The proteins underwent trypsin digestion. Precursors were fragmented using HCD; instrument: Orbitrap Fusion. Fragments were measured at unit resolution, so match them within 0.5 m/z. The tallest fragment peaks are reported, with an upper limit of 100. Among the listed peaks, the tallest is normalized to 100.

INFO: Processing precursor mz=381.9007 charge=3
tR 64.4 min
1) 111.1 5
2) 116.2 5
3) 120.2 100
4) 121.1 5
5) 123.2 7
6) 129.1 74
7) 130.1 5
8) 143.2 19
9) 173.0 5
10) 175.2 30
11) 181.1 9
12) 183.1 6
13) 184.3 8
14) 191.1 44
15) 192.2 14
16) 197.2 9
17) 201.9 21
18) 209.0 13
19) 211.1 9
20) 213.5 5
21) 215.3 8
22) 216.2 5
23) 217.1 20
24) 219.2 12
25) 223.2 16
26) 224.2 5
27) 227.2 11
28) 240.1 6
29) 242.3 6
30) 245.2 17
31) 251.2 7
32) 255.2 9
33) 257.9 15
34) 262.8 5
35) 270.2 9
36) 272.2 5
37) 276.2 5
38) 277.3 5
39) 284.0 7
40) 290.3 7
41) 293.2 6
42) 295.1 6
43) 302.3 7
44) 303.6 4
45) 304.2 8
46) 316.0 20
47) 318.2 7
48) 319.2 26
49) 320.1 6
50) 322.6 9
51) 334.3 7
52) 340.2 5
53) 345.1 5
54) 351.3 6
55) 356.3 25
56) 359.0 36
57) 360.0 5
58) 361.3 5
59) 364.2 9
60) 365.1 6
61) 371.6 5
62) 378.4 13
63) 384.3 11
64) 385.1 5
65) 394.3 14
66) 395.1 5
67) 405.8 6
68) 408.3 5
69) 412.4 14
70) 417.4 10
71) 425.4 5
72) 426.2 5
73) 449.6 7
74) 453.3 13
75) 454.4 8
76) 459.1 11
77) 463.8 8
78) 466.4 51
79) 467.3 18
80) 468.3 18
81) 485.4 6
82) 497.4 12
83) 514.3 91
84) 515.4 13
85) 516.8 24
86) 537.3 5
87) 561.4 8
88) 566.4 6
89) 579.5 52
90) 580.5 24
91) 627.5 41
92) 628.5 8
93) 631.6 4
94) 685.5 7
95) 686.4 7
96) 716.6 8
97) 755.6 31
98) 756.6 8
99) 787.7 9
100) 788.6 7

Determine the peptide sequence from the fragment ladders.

The precursor, m/z 381.9007 with charge state 3+, has neutral mass 1142.680 Da.

y ions: C-terminus first, starting mass water plus a proton (19.018):
y1 175.2: +156.2 = R
y2 304.2: +129.0 = E
y3 417.4: +113.2 = L/I
y4 514.3: +96.9 = P
y5 627.5: +113.2 = L/I
y6 755.6: +128.1 = K/Q
MH+ exceeds the last y ion by 388.1, corresponding to residues not identified by this step

The b-ion series, read from the N-terminus, with a start of 1.007 (one proton):
b2 219.2: +218.2 = tentatively A + F, or A + M(+15.99), or M + S, order unknown
b3 276.2: +57.0 = G

Joining the ladders at b 276.2 and y 755.6: 112.9 = L/I

What the steps support is (218.2 Da)GL(K/Q)LPLER; they leave the rest open. Mass does not tell L from I, so L stands for either.

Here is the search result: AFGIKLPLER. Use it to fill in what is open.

218.2 = AF (calculated 218.106)
The peptide's calculated mass is 1142.681 Da.

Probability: 0.99
Assignments: 175.2 is y1 | 304.2 is y2 | 417.4 is y3 | 514.3 is y4 | 257.9 is y4++ | 627.5 is y5 | 755.6 is y6 | 378.4 is y6++ | 219.2 is b2 | 276.2 is b3 | 316.0 is b6++ | 364.2 is b7++ | 191.1 is a2 | 120.2 is Imm-F | 515.4 is y4 M+1 | 628.5 is y5 M+1 | 756.6 is y6 M+1